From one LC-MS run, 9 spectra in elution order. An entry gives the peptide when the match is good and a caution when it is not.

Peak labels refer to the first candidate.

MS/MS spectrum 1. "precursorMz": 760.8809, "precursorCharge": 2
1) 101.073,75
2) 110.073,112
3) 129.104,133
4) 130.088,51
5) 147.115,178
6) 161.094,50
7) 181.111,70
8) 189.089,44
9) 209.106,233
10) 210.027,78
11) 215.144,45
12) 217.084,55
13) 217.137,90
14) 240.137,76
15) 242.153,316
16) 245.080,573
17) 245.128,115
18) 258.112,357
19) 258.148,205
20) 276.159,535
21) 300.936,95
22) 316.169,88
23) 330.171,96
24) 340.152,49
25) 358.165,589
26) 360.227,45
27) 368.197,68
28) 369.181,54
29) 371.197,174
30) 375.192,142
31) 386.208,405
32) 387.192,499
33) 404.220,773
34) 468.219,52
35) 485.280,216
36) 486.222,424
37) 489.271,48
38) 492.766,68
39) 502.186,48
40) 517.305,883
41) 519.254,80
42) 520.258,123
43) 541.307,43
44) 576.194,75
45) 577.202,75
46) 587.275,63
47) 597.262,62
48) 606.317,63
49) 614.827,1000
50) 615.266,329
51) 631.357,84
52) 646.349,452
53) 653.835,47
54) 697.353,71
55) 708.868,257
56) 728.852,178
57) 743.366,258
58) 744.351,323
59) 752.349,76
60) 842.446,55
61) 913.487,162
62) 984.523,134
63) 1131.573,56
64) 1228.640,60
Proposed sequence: unknown

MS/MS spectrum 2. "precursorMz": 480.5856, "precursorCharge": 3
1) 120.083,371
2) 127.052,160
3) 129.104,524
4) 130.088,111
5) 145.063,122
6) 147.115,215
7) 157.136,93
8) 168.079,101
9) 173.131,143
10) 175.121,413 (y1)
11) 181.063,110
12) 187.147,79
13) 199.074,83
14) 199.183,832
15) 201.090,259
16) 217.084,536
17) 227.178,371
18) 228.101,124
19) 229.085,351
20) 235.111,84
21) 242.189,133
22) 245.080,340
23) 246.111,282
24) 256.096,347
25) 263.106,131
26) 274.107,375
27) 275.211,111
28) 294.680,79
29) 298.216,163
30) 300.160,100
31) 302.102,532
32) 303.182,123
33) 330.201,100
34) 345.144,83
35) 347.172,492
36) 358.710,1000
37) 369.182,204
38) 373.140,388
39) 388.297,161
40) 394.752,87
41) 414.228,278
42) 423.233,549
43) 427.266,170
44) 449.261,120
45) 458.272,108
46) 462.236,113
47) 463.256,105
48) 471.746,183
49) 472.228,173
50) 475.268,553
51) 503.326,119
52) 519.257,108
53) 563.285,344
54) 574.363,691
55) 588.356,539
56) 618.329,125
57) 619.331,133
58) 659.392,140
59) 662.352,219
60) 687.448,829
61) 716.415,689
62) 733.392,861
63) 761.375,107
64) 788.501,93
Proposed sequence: VQQDILHDTQSR (0.30)

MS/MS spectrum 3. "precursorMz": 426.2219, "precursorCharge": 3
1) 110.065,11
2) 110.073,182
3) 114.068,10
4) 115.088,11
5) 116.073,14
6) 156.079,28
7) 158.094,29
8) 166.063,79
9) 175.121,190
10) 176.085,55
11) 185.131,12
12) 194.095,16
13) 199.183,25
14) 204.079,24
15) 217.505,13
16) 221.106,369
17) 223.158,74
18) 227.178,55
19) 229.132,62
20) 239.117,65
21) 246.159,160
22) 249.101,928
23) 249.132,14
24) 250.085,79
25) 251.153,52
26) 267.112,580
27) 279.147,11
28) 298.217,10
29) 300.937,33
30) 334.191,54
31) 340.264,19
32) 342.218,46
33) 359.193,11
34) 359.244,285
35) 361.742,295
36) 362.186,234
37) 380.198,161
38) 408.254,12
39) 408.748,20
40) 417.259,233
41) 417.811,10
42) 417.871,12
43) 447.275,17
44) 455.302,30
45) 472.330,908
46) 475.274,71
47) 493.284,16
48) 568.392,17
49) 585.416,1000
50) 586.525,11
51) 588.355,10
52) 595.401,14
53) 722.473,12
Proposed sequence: no reliable match

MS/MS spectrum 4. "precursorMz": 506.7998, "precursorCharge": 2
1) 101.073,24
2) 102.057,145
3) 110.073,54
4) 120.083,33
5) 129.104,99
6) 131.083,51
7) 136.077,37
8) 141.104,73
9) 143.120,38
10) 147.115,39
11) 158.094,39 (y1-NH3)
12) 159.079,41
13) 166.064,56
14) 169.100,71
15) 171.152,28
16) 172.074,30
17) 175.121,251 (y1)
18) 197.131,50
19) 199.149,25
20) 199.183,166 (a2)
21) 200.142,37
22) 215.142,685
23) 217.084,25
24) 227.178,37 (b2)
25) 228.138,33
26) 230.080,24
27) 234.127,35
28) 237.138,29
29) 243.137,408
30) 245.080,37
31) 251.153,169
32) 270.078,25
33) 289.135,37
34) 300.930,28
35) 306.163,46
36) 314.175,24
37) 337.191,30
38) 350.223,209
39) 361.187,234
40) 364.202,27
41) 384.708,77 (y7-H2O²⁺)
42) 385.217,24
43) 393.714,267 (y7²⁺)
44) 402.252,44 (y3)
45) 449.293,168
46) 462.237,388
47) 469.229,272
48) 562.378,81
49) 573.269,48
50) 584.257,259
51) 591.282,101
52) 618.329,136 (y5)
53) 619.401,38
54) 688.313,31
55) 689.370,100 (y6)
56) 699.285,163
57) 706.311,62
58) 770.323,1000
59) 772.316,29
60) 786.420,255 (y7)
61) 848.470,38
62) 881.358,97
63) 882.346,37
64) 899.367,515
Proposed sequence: IIPATDINR (0.80)
Likely co-fragmented peptide: IEADDYMR [z=2] - b2 243.137, y2 306.163, b3 314.175, y3 469.229, y4 584.257, y5 699.285, y6 770.323, y7 899.367

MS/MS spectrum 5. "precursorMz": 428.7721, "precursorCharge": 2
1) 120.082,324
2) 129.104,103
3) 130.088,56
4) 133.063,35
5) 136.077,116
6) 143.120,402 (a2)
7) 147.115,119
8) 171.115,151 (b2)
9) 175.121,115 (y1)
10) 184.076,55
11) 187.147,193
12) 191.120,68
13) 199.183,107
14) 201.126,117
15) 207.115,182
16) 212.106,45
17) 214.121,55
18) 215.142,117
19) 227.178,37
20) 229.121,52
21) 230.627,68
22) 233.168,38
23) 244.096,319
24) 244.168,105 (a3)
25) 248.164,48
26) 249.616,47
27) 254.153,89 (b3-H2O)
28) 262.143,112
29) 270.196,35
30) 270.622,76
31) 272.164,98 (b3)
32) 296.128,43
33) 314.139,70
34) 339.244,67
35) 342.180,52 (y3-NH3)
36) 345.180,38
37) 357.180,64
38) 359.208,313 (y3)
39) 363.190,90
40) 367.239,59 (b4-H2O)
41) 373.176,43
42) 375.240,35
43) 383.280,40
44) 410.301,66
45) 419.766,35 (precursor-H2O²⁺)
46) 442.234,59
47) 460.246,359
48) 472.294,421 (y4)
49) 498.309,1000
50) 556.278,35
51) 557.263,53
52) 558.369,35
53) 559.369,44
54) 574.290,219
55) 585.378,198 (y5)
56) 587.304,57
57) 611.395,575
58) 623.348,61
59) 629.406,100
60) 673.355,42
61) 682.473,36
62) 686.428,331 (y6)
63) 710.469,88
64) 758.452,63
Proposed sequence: GITILPSR (0.80)
Likely co-fragmented peptide: RLIDIVNPTDK [z=3] - y1 147.115, y2 262.143, b2 270.196, y3 363.190, b3 383.280, y4 460.246, b4 498.309, y5 574.290, b5 611.395, y6 673.355, b6 710.469

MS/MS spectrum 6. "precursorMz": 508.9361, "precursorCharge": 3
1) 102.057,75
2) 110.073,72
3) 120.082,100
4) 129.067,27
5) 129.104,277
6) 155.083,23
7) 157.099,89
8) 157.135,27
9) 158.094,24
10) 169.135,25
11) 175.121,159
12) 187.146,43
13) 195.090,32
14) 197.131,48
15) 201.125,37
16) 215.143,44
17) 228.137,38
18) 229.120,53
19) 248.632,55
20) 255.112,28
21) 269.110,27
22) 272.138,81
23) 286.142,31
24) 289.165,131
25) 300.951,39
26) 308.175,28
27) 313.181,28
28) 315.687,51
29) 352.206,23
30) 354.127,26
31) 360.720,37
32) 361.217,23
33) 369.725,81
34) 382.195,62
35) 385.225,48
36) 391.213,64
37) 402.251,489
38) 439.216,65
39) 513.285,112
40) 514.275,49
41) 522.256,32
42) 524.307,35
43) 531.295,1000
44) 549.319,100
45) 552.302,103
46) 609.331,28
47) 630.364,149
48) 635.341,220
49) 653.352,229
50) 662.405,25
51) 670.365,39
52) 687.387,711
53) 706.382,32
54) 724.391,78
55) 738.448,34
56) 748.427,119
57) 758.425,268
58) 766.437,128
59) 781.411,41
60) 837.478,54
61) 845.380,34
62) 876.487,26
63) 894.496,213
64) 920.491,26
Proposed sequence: unidentified

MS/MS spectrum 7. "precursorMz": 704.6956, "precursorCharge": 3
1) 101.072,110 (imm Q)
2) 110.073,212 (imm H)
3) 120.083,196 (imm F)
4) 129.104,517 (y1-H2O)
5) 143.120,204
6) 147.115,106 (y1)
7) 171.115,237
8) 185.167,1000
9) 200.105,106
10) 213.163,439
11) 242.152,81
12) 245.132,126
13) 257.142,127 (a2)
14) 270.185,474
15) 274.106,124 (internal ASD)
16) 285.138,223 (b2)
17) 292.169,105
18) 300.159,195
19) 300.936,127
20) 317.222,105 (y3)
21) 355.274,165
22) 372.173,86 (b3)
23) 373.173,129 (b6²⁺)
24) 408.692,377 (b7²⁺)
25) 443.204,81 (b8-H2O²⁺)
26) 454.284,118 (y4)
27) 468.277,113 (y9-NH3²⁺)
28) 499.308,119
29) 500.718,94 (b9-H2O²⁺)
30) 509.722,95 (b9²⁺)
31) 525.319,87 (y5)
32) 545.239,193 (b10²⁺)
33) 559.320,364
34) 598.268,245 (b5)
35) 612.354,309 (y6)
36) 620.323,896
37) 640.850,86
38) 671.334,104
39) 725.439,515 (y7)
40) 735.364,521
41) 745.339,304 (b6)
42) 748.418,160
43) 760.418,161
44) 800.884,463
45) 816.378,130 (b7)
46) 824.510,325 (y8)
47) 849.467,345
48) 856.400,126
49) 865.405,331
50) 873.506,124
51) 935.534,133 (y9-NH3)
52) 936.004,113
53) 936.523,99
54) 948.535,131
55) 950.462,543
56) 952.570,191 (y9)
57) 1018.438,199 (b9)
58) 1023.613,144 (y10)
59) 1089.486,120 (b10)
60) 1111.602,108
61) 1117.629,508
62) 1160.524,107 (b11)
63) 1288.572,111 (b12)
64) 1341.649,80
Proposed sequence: HFSPEFASDAAQVLSAHGIK (0.99)
Calculated monoisotopic mass: 2111.0436 Da | Share of listed intensity explained: 41% | Backbone bonds with an ion: 15 of 19 | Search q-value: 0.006 | Order not shown by the fragments: H1-F2, P4-E5, S8-D9, G18-I19
Likely co-fragmented peptide: KYPFINFPLNR [z=2] - b2 292.169, y4 499.308, y6 760.418, y7 873.506, y9 1117.629

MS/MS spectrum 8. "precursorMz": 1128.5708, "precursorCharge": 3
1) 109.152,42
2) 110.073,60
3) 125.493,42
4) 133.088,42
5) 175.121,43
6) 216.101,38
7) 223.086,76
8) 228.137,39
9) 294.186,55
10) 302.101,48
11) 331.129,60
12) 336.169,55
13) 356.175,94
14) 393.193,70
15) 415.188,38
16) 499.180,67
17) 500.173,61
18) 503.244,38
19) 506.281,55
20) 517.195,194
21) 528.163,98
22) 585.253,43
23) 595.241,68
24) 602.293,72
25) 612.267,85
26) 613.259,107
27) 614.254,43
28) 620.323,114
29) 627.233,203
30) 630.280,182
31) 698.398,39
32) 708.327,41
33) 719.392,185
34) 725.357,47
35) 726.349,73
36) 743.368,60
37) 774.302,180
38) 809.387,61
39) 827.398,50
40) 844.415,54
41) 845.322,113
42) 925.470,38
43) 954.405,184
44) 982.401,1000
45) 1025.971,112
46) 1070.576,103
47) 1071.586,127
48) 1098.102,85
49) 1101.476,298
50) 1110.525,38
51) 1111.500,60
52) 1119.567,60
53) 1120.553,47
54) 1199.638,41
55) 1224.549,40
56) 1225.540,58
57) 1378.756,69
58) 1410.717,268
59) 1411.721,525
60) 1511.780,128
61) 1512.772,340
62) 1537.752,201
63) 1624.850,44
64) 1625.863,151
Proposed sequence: no confident match

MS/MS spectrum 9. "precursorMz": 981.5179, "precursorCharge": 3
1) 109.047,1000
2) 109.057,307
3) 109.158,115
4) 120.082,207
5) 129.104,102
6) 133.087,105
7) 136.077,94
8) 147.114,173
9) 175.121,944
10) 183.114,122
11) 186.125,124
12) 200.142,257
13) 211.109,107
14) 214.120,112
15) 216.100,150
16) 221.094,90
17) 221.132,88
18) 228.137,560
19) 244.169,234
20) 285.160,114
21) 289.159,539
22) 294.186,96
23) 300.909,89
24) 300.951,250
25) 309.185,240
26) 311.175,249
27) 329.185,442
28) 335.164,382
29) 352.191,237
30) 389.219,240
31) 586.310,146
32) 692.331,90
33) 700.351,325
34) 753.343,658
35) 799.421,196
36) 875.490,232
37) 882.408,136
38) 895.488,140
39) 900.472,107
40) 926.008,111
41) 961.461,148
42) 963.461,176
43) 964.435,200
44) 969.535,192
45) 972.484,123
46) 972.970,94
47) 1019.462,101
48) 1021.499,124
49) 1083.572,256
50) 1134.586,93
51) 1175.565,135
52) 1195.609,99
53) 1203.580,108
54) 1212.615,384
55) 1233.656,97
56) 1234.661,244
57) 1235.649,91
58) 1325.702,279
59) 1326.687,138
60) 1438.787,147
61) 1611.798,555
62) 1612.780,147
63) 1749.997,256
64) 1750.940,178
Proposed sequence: unknown

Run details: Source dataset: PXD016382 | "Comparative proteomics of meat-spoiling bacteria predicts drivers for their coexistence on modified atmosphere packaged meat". Recorded for this sample: material: bacterial cells; medium: meat simulation medium; time: exponential growth phase. The proteins were cleaved with trypsin. Measured on Q Exactive HF-X (HCD).